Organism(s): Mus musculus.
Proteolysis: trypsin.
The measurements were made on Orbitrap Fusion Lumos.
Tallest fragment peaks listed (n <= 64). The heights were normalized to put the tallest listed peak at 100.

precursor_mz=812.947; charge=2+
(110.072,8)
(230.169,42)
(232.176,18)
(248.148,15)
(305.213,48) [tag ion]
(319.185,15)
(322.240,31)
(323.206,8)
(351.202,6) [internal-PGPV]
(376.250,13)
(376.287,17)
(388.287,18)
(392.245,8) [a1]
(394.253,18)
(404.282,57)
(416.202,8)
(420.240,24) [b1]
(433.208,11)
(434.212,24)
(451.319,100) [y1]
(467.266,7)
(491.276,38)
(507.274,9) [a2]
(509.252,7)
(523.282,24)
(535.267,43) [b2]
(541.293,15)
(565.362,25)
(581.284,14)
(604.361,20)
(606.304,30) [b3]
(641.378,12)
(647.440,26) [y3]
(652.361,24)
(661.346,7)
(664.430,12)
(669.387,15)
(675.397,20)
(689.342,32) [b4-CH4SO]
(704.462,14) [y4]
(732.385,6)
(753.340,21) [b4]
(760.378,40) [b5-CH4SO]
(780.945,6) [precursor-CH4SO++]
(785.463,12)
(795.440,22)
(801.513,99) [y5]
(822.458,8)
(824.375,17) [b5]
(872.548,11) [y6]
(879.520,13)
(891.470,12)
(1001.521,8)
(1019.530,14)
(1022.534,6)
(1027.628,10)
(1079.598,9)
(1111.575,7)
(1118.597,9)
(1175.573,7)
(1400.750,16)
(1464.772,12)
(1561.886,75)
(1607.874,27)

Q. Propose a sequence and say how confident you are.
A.
1. [TMTpro]-DDAM[Oxidation]APGPVK[TMTpro]	99%

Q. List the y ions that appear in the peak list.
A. y1, y3, y4, y5 and y6.

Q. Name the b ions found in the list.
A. b1, b2, b3, b4 and b5.